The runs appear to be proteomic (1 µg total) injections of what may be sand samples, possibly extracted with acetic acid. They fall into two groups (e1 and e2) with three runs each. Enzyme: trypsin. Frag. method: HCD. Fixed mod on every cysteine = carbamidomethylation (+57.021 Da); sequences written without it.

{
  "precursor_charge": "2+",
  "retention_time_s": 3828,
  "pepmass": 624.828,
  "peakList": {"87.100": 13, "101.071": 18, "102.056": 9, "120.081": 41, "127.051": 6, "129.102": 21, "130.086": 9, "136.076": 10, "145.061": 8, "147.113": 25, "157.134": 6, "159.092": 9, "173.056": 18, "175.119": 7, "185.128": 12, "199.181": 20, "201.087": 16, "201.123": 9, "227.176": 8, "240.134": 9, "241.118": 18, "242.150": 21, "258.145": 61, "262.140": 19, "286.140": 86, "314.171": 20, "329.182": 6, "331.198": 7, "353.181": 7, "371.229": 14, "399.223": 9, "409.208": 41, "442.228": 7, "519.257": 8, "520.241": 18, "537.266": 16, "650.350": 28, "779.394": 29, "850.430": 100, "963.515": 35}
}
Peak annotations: {"147.113": "y1", "262.140": "y2", "409.208": "y3", "537.266": "y4", "650.350": "y5", "779.394": "y6", "850.430": "y7", "963.515": "y8", "173.056": "b2", "286.140": "b3", "399.223": "b4", "129.102": "y1-H2O", "130.086": "y1-NH3", "519.257": "y4-H2O", "520.241": "y4-NH3", "145.061": "a2", "258.145": "a3", "371.229": "a4", "157.134": "int(IA-CO)", "185.128": "int(IA)", "199.181": "int(LI-CO)", "201.087": "int(AE)", "227.176": "int(LI)", "242.150": "int(LQ)", "314.171": "int(IAE)", "442.228": "int(AELQ)", "101.071": "Q immonium", "102.056": "E immonium", "120.081": "F immonium"}
Sequences that fit:
- N[+0.9840]GLIAELQFDK, high
PTMs: deamidation on N1; Intensity explained: 88%; Bond coverage: 9 of 10; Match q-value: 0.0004; Observed mass: 1247.641 Da; Stretches of unproven order: N1-G2